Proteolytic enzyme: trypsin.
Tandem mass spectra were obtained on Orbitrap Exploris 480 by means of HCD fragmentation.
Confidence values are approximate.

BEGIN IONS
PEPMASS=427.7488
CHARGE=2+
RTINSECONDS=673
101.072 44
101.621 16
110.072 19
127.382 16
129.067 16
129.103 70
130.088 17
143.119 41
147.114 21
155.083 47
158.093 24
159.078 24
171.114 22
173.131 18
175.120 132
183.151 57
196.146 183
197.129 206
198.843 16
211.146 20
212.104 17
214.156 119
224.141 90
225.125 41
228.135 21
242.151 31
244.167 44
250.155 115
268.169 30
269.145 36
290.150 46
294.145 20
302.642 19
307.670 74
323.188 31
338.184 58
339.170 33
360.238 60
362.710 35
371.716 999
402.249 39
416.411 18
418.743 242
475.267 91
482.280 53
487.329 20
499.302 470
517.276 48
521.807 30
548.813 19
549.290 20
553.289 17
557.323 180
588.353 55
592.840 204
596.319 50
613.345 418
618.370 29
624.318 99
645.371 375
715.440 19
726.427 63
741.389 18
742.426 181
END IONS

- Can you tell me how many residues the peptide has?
  Number of residues: 7.

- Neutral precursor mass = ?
  (m/z − 1.00728) × 2 = 853.483 Da.

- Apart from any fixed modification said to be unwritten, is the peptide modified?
  No modifications to list.

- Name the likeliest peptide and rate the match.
  QLNPNIR
Conf.: 99%

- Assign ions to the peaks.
  101.07: a1, 158.09: y1-NH3, 175.12: y1, 214.16: a2, 224.14: b2-H2O, 225.13: b2-NH3, 242.15: b2, 250.16: y4++, 338.18: b3-H2O, 339.17: b3-NH3, 402.25: y3, 418.74: p-H2O++, 482.28: y4-NH3, 499.30: y4, 596.32: y5-NH3, 613.35: y5, 726.43: y6

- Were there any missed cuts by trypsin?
  No missed sites.

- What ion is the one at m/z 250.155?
  m/z 250.155 is labelled y4++, which refers to the last 4 residues (PNIR), charge 2+.